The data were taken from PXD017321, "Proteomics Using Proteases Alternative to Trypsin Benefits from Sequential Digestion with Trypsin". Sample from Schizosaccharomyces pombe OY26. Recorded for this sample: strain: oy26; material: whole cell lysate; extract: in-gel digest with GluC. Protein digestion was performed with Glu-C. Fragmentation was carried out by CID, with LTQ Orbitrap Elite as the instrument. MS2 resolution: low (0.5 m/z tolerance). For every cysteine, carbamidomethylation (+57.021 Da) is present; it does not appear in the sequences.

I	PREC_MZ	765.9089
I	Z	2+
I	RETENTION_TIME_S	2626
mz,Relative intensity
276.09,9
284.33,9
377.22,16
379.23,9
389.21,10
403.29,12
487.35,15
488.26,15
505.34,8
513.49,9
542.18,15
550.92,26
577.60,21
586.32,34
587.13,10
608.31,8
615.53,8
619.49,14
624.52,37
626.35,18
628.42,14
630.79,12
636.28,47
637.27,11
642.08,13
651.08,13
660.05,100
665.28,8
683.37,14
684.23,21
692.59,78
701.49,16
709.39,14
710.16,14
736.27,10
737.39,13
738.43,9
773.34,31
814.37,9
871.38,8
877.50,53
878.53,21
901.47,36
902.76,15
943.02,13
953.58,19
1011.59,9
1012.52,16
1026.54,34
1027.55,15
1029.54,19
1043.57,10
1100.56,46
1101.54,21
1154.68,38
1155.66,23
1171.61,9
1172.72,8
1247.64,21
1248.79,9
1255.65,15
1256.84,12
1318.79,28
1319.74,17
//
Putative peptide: IVAFAQKHMQTKE
Reliability: confident
Chemical formula: C68H111N19O19S
Mass error: +0.5 ppm
Backbone bonds with an ion: 12 of 12
Order not fixed by the main ion series: none
Annotated peaks:
276.09  y2
284.33  b3
377.22  y3
403.29  a4
505.34  y4
550.92  y9^2+
615.53  y10-18^2+
624.52  y10^2+
636.28  y5
637.27  y5 M+1
660.05  y11^2+
692.59  b12^2+
709.39  y12^2+
773.34  y6
877.50  b8-18
901.47  y7
1012.52  y8-17
1026.54  b9
1027.55  b9 M+1
1029.54  y8
1100.56  y9
1101.54  y9 M+1
1154.68  b10
1155.66  b10 M+1
1247.64  y10
1248.79  y10 M+1
1255.65  b11
1256.84  b11 M+1
1318.79  y11
1319.74  y11 M+1